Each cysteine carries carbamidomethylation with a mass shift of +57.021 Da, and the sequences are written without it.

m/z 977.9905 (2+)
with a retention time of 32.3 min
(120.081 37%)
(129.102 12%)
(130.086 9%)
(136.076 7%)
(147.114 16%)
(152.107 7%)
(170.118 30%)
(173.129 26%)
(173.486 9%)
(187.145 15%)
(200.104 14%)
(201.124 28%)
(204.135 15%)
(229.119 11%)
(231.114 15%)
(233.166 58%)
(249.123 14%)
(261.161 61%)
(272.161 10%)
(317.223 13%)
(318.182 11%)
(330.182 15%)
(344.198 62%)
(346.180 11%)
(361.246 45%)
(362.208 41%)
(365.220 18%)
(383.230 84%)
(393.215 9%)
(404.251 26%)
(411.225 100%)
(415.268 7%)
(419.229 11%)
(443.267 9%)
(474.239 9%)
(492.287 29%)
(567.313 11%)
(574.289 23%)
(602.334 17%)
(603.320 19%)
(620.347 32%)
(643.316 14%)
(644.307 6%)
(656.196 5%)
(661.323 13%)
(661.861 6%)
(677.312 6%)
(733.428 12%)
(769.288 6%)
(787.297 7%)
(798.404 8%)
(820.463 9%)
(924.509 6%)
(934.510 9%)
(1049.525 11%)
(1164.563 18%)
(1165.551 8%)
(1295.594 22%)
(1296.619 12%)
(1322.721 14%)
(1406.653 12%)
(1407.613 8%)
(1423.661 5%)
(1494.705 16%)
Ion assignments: 147.114 -> y1 +K, 361.246 -> y2 +K(hib), 492.287 -> y3 +M, 620.347 -> y4 +Q, 733.428 -> y5 +I, 820.463 -> y6 +S, 934.510 -> y7 +N, 1049.525 -> y8 +D, 1164.563 -> y9 +D, 1295.594 -> y10 +M, 1423.661 -> y11 +Q, 1494.705 -> y12 +A, 261.161 -> b2 +IF, 362.208 -> b3 +T, 129.102 -> y1-H2O, 130.086 -> y1-NH3, 602.334 -> y4-H2O, 603.320 -> y4-NH3, 344.198 -> b3-H2O, 443.267 -> b4-H2O, 233.166 -> a2, 173.129 -> TV-CO internal, 200.104 -> AQ internal, 201.124 -> TV internal, 231.114 -> FT-H2O internal, 249.123 -> FT internal, 272.161 -> TVA internal, 346.180 -> MK(hib) internal, 419.229 -> FTVA internal, 474.239 -> QMK(hib) internal, 120.081 -> Imm-F
Assignment: IFTVAQMDDNSIQMK(hib)K
Estimated probability: 90%
Other candidates: none in contention
Modifications: hydroxyisobutyrylation on K15 | Molecular formula: C84H139N21O28S2 | Precursor mass error: +6.4 ppm | Share of listed intensity explained: 56% | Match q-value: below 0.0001 | Measured neutral mass: 1953.966 Da | Order taken from the database: I1-F2

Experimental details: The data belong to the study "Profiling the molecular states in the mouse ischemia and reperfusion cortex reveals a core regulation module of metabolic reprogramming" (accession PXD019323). The sample material stems from Mus musculus. The digestion used trypsin. The mass spectrometer used was Q Exactive Plus, with HCD as the fragmentation method.